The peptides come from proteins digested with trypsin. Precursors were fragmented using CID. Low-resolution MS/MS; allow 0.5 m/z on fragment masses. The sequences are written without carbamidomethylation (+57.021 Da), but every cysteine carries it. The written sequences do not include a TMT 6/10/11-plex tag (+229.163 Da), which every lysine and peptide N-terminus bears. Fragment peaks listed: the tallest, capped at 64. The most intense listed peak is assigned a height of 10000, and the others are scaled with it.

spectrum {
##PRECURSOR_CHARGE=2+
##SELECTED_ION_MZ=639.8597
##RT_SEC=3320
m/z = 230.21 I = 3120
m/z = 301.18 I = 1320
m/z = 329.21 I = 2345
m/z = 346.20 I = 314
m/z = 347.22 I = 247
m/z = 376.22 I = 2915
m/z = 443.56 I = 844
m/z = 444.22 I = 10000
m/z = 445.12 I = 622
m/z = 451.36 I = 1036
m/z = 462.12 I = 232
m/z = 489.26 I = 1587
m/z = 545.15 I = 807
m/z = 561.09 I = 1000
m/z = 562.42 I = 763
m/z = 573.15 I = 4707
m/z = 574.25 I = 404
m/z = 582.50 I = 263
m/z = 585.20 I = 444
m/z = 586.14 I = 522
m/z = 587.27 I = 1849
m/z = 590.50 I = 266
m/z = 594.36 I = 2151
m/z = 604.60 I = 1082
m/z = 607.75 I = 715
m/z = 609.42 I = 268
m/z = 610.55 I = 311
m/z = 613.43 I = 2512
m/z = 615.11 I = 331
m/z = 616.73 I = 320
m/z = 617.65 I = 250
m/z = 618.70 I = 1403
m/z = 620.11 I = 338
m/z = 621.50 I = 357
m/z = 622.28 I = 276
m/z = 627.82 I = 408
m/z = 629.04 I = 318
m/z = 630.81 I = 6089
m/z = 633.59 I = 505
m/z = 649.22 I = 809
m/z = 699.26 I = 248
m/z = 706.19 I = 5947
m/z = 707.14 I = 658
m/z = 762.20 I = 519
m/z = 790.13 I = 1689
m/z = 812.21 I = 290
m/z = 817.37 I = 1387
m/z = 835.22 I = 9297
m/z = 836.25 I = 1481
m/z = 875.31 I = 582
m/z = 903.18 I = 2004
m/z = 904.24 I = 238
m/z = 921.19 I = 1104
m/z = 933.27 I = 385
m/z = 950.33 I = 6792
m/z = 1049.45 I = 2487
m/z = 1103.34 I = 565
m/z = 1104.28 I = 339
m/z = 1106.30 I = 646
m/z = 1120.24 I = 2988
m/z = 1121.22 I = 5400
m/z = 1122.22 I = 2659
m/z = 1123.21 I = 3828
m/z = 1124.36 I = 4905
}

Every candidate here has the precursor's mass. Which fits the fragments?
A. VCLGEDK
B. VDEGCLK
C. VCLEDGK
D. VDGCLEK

Answer: B
For the b and y ions, the match counts are 7 for A, 12 for B, 6 for C and 7 for D.

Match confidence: near certain
Interpreted peaks: 376.22 is y1; 489.26 is y2; 649.22 is y3; 706.19 is y4; 835.22 is y5; 950.33 is y6; 329.21 is b1; 444.22 is b2; 573.15 is b3; 790.13 is b5; 903.18 is b6; 817.37 is y5-H2O; 933.27 is y6-NH3; 301.18 is a1; 545.15 is a3; 762.20 is a5; 875.31 is a6; 630.81 is p-H2O++; 445.12 is b2 isotope; 574.25 is b3 isotope; 707.14 is y4 isotope; 836.25 is y5 isotope; 904.24 is b6 isotope